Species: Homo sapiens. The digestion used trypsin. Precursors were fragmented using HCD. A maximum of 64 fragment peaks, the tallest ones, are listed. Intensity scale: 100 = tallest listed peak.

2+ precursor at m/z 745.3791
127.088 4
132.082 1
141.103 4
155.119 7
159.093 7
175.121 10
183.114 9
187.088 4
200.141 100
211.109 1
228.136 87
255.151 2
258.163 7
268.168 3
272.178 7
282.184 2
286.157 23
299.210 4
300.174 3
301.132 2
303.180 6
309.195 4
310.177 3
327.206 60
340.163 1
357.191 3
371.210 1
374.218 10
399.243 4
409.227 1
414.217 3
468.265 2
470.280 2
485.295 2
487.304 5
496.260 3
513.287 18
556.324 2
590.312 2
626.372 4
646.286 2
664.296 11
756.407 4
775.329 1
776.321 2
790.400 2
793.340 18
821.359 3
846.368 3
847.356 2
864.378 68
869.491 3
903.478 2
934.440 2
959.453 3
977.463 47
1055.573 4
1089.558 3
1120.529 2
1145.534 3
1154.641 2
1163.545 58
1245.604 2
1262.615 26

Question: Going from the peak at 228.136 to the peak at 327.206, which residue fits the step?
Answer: Gap 99.070: valine (V), residue mass 99.068.

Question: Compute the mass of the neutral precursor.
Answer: (m/z − 1.00728) × 2 = 1488.744 Da.

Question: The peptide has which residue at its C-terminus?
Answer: R, arginine.

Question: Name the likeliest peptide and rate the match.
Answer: NIVWIAEC[Carbamidomethyl]ISQ[Deamidated]R, 90%

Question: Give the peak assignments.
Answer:
200.141 → a2
228.136 → b2
864.378 → y7
327.206 → b3
1163.545 → y9
977.463 → y8
1262.615 → y10
513.287 → b4
793.340 → y6
664.296 → y5
175.121 → y1
159.093 → immonium W
626.372 → b5
309.195 → b3-H2O
299.210 → a3
1145.534 → y9-H2O
310.177 → b3-NH3
496.260 → b4-NH3
959.453 → y8-H2O
846.368 → y7-H2O
847.356 → y7-NH3
646.286 → y5-H2O
776.321 → y6-NH3
1245.604 → y10-NH3
775.329 → y6-H2O
211.109 → b2-NH3